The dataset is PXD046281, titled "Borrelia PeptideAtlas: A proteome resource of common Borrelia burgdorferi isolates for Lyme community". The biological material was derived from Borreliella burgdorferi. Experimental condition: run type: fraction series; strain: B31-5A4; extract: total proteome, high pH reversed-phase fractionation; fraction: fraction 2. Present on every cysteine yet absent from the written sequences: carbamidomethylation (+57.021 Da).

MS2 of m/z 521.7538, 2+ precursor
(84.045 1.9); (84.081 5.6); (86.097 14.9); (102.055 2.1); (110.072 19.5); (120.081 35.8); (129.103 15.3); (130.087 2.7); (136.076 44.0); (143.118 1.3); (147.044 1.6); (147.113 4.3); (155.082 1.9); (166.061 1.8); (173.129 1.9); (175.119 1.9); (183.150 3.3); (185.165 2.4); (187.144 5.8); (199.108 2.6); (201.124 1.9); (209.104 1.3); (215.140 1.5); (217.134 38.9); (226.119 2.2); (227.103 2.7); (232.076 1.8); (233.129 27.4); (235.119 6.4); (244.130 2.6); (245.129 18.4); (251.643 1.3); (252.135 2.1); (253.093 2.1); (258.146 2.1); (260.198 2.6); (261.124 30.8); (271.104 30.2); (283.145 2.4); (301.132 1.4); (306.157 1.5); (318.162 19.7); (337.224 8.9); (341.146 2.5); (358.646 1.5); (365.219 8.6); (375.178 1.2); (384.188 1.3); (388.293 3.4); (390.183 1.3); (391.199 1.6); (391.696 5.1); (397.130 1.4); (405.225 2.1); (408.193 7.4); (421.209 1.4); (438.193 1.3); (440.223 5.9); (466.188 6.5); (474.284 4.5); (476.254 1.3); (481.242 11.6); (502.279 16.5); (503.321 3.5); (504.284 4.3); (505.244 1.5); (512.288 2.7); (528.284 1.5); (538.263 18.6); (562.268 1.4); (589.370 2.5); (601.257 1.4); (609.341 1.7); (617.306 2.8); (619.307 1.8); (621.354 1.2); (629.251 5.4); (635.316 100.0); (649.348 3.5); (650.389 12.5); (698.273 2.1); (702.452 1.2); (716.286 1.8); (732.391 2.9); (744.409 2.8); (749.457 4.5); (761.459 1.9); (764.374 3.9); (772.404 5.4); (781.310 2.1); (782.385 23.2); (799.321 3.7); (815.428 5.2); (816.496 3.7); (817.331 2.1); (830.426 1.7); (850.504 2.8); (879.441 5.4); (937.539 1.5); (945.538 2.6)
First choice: unidentified